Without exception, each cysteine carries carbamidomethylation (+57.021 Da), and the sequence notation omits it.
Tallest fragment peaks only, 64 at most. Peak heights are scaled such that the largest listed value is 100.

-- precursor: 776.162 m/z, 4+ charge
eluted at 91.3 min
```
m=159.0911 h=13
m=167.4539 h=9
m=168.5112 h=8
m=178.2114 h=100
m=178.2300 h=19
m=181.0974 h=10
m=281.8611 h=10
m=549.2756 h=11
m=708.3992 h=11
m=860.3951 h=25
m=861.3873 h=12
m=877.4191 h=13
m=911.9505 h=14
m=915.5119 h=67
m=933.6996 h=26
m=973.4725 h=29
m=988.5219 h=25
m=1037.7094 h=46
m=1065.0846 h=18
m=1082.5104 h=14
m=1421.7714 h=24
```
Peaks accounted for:
1421.7714: y13
915.5119: y17 2+
1065.0846: y20 2+ +PTT
860.3951: b7
973.4725: b8 +L
159.0911: imm W
Peptide candidates:
- K[GG]SGAESWLPTTPPTIPQALNIITAHSEK | 60%
Measured neutral mass: 3100.619 Da

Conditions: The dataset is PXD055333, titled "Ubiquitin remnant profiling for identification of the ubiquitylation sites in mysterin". Material from Homo sapiens was analysed. Sample conditions: strain: HEK293T; material: cells; genotype: mysterin RING finger mutant (H4014N) overexpression; extract: K-ε-GG ubiquitin remnant peptide enrichment. Proteolytic enzyme: trypsin. Run on Orbitrap Fusion Lumos, fragmented with HCD.